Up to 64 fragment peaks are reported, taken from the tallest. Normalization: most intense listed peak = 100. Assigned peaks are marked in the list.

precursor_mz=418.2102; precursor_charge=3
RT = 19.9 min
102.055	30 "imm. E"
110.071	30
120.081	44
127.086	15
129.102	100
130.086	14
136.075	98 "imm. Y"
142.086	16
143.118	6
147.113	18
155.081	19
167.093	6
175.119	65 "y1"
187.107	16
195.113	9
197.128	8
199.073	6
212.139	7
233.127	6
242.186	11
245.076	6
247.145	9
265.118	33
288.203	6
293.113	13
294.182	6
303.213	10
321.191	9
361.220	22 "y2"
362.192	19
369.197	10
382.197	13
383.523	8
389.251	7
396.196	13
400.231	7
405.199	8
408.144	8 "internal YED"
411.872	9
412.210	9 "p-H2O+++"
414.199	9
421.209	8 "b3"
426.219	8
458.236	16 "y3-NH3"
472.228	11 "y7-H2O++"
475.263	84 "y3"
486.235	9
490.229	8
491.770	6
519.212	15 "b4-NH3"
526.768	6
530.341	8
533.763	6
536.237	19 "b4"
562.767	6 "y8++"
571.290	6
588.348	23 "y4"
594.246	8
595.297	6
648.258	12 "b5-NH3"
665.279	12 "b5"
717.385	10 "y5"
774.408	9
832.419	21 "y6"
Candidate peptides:
#1 KYEDEINK(cm)R (confidence 0.75)
Measured neutral mass: 1251.609 Da

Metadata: Sample species: Mus musculus. The sample was digested using trypsin. Instrument = Orbitrap Eclipse; fragmentation = HCD.